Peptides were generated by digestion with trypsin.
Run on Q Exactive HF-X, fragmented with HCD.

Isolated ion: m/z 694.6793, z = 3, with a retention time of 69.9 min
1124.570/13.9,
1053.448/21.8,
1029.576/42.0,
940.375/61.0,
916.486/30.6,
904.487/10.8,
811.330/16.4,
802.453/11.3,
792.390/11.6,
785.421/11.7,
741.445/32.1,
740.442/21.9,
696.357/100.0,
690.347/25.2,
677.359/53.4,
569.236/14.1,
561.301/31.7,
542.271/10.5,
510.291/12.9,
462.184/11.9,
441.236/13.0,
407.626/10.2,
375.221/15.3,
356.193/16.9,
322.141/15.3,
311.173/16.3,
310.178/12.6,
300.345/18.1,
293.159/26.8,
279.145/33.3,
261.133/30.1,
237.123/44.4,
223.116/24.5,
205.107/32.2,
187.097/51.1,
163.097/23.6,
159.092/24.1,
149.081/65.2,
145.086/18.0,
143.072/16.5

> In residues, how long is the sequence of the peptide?
Its length is 17 residues.

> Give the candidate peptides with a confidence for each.
DTHNTQNEILNQLWVEK
Assignment confidence: 99%
Other candidates: none

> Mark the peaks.
| m/z | ion |
|---|---|
| 375.221 | y(3) |
| 561.301 | y(4) |
| 802.453 | y(6) |
| 916.486 | y(7) |
| 1029.576 | y(8) |
| 569.236 | b(5) |
| 811.330 | b(7) |
| 940.375 | b(8) |
| 1053.448 | b(9) |
| 785.421 | y(6)-NH3 |
| 462.184 | b(8)-NH3++ |
| 356.193 | LNQ internal |
| 542.271 | NQLW internal |
| 159.092 | immonium W |

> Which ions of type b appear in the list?
b5, b7, b8 and b9.

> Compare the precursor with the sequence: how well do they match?
The theoretical value, m/z 694.6799, yields a relative error of -0.8 ppm.

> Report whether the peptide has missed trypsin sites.
No missed cleavages.

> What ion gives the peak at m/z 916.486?
That's y(7) at m/z 916.486, in other words the last 7 residues (NQLWVEK), charge 1+.